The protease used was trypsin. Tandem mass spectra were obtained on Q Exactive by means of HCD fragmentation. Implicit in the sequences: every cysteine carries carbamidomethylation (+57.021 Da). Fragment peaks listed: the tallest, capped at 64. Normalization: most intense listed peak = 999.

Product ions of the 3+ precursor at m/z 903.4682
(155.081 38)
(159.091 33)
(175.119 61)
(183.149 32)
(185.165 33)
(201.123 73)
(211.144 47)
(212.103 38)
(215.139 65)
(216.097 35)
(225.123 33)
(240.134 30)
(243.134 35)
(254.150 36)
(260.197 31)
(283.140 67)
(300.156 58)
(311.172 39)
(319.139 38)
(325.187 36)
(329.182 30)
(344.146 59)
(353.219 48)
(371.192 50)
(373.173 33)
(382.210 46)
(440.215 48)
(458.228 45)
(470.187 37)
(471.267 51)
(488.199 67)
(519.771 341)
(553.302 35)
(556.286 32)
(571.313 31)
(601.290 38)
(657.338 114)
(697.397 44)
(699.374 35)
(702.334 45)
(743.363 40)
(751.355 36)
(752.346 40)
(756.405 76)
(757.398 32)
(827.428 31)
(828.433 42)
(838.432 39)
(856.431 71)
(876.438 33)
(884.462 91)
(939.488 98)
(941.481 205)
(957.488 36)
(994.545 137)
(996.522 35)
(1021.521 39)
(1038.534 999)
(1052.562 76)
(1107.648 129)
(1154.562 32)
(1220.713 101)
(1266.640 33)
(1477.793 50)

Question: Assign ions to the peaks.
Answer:
ion	m/z
y1	175.119
y4	556.286
y5	657.338
y6	756.405
y7	827.428
y8	884.462
y9	941.481
y10	1038.534
y10²⁺	519.771
y12	1266.640
y17²⁺	876.438
b4	371.192
b5	458.228
b6	571.313
b8	743.363
b9	856.431
b10	957.488
y10-NH3	1021.521
b5-H2O	440.215
b6-H2O	553.302
b9-H2O	838.432
b10-H2O	939.488
b11-H2O	1052.562
internal PG	155.081
internal IP-CO	183.149
internal SI	201.123
internal IP	211.144
internal PGG	212.103
internal IT	215.139
internal PGGA	283.140
internal ALD	300.156
internal IPGG	325.187
internal GAVT	329.182
internal LDD	344.146
internal SIDG	373.173
internal PGGAV	382.210

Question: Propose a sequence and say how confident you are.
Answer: AALDSIDGITIGSLDDIPGGAVTSFFR
Confidence in the match: near certain, 99%

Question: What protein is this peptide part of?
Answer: Protein LOW PSII ACCUMULATION 3, chloroplastic (LOC104216462, A0A1U7VEL9, Nicotiana sylvestris), residues 160 to 186; the same sequence is also encoded elsewhere (other genes: 2).

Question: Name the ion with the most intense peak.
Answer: m/z 1038.534 represents y10, namely the last 10 residues (PGGAVTSFFR), charge 1+.

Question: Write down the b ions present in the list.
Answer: b4, b5, b6, b8, b9 and b10.

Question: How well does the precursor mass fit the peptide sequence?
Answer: +4.5 ppm, based on a calculated m/z of 903.4641.